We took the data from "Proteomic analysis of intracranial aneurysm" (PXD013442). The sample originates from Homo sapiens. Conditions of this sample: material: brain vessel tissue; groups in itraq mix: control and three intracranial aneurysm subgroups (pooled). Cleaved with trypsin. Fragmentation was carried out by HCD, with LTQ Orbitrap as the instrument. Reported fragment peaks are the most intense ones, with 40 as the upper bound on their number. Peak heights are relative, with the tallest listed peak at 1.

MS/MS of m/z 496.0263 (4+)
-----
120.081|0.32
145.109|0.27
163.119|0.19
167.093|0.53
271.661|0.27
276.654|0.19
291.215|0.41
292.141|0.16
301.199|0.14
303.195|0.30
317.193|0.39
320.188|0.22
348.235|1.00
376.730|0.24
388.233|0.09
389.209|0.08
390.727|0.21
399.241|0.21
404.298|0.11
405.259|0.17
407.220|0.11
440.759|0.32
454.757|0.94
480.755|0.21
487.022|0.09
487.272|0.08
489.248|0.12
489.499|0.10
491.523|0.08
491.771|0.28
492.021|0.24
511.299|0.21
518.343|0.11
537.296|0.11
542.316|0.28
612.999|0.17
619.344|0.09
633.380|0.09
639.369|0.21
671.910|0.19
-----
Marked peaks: 291.22 -> y1, 348.24 -> y2, 542.32 -> y3, 271.66 -> y3^2, 639.37 -> y4, 320.19 -> y4^2, 407.22 -> y6^2, 480.76 -> y7^2, 537.30 -> y8^2, 633.38 -> b3, 317.19 -> b3^2, 390.73 -> b4^2, 454.76 -> b5^2, 511.30 -> b6^2, 619.34 -> b8-18^2, 491.52 -> precursor-18^4, 491.77 -> precursor-17^4, 292.14 -> internal-PH[Carbamidomethyl], 120.08 -> Imm-F, 145.11 -> cleaved tag, 492.02 -> precursor-17^4 13C
Peptide candidates:
* [iTRAQ4plex]-SK[iTRAQ4plex]EFQLFSSPH[Carbamidomethyl]GK[iTRAQ4plex] (75%)
Precursor neutral mass: 1980.076 Da